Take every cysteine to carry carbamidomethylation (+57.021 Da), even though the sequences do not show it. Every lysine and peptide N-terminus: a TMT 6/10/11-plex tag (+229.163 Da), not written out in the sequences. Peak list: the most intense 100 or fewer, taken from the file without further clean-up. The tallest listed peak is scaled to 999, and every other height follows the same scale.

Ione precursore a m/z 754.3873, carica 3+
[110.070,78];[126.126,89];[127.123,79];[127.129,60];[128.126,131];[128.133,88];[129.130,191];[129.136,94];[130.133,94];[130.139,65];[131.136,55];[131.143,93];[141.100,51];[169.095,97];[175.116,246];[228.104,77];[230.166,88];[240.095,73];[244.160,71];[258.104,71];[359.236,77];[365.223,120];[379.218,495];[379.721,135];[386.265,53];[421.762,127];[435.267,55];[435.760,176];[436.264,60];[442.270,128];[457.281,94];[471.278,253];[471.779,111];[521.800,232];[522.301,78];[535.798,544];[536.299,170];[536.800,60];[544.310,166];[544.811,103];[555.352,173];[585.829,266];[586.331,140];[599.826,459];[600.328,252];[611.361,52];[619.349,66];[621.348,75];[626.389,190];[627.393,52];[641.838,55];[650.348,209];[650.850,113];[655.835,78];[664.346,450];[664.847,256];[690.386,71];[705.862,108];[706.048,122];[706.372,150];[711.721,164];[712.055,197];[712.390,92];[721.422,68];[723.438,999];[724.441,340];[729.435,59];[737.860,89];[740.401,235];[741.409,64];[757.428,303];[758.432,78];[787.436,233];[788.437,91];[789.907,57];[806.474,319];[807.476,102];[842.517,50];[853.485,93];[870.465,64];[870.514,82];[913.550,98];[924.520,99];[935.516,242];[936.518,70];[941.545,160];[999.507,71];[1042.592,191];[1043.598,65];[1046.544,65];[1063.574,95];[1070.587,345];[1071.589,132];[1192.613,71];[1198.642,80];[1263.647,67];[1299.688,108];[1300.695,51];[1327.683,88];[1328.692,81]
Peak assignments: 175.116 -> y1 +R, 359.236 -> y3 +AL, 619.349 -> y5 +LM[Oxidation], 690.386 -> y6 +A, 787.436 -> y7 +P, 386.265 -> b1 +R, 757.428 -> b4 +EIE, 379.218 -> b4 2+, 870.514 -> b5 +I, 435.760 -> b5 2+, 941.545 -> b6 +A, 471.278 -> b6 2+, 1070.587 -> b7 +E, 535.798 -> b7 2+, 1198.642 -> b8 +Q, 599.826 -> b8 2+, 1327.683 -> b9 +E, 664.346 -> b9 2+, 737.860 -> b10 2+ +M[Oxidation], 442.270 -> y4-CH4SO, 555.352 -> y5-CH4SO, 626.389 -> y6-CH4SO, 723.438 -> y7-CH4SO, 999.507 -> y9-CH4SO, 611.361 -> b3-NH3, 740.401 -> b4-NH3, 853.485 -> b5-NH3, 924.520 -> b6-NH3, 655.835 -> b9-NH3 2+, 729.435 -> a4, 842.517 -> a5, 913.550 -> a6, 1042.592 -> a7, 1299.688 -> a9, 141.100 -> internal-PA-CO, 169.095 -> internal-PA, 240.095 -> internal-EQ-H2O, 258.104 -> internal-EQ, 230.166 -> whole tag, 126.126 -> reporter ion, 127.123 -> reporter ion, 127.129 -> reporter ion, 128.126 -> reporter ion, 128.133 -> reporter ion, 129.130 -> reporter ion, 129.136 -> reporter ion, 130.133 -> reporter ion, 130.139 -> reporter ion, 131.136 -> reporter ion, 131.143 -> reporter ion, 379.721 -> b4 2+ iso1, 436.264 -> b5 2+ iso1, 471.779 -> b6 2+ iso1, 536.299 -> b7 2+ iso1, 536.800 -> b7 2+ iso2, 600.328 -> b8 2+ iso1, 627.393 -> y6-CH4SO iso1, 664.847 -> b9 2+ iso1, 724.441 -> y7-CH4SO iso1, 741.409 -> b4-NH3 iso1, 758.432 -> b4 iso1, 788.437 -> y7 iso1, 1043.598 -> a7 iso1, 1071.589 -> b7 iso1, 1300.695 -> a9 iso1, 1328.692 -> b9 iso1
Possible peptides:
  REIEIAEQEM[Oxidation]PALM[Oxidation]ALR, probability 0.99
PTMs: oxidation on M10 and oxidation on M14
Molecular formula: C93[13C]4H166N25[15N]O31S2
Error: -15.8 ppm
Explained intensity: 71%
Bonds covered: 12 of 16
Source protein: Putative adenosylhomocysteinase 3 (Ahcyl2, Q68FL4)
Protein positions: 201-217
Organism: Mus musculus
Stretches of unproven order: E2-E4, L13-M14, A15-L16

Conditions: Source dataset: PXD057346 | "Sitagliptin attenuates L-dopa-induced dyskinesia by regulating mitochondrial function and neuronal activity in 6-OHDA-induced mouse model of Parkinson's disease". Sample from Mus musculus. Experimental condition: run type: fraction series; material: striatum; mixed conditions: vehicle + L-dopa and sitagliptin + L-dopa; fraction: fraction 05. Enzyme used for proteolysis: trypsin. Mass spectrometer Orbitrap Exploris 240, fragmentation HCD.